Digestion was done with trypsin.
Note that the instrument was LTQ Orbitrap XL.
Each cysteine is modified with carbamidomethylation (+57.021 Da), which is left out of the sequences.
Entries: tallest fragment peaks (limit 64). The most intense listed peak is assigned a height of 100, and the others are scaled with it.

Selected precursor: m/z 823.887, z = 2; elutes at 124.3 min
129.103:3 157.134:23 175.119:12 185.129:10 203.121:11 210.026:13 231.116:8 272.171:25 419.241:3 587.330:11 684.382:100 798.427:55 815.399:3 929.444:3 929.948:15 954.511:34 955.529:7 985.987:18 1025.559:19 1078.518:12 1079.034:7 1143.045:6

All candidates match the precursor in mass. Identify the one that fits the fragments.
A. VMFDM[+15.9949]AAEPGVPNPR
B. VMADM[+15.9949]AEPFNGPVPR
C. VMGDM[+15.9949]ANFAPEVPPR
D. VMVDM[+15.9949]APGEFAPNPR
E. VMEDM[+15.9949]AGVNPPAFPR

The answer is E, VMEDM[+15.9949]AGVNPPAFPR.

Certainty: 95%
Interpreted peaks:
m/z 175.12: y1 +R
m/z 272.17: y2 +P
m/z 419.24: y3 +F
m/z 587.33: y5 +PA
m/z 684.38: y6 +P
m/z 798.43: y7 +N
m/z 954.51: y9 +GV
m/z 1025.56: y10 +A
m/z 231.12: b2 +VM
m/z 203.12: a2